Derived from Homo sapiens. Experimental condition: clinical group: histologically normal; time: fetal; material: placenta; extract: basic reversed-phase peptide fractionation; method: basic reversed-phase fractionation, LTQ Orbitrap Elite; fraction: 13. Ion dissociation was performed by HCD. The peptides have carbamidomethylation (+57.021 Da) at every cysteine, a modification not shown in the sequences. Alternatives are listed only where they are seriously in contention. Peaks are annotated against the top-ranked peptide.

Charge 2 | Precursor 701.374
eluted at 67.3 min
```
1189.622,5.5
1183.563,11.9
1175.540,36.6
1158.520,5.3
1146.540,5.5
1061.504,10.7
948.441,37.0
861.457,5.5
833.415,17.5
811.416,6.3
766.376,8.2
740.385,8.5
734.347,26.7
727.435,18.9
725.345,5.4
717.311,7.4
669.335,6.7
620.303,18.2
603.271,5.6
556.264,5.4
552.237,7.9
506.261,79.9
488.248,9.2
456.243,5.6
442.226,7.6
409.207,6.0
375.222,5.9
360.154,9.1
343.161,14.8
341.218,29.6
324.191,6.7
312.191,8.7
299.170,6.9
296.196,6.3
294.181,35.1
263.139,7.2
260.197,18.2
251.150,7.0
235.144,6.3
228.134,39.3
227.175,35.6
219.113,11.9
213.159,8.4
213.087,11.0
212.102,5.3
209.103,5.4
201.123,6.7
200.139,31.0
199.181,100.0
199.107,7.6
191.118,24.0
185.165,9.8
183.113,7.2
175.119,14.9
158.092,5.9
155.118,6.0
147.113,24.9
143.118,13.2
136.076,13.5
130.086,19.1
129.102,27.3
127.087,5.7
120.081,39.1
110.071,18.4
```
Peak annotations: 120.081 -> Imm-F | 129.102 -> y1-18 | 130.086 -> y1-17 | 147.113 -> y1 | 199.181 -> a2 | 200.139 -> IN-28 internal | 212.102 -> NP internal | 213.087 -> PD internal | 227.175 -> b2 | 228.134 -> IN internal | 294.181 -> y2 | 324.191 -> b3-17 | 341.218 -> b3 | 343.161 -> NLD internal | 360.154 -> PDF internal | 409.207 -> y3 | 442.226 -> NLDV internal | 456.243 -> INLD internal | 488.248 -> y4-18 | 506.261 -> y4 | 603.271 -> y5-17 | 620.303 -> y5 | 734.347 -> y6 | 833.415 -> y7 | 948.441 -> y8
Best hit: LINLDVNNPDFK
Posterior probability: 99%
Modified residues: none
Chemical formula: C63H100N16O20
Source protein: RNA transcription, translation and transport factor protein (RTRAF, Q9Y224)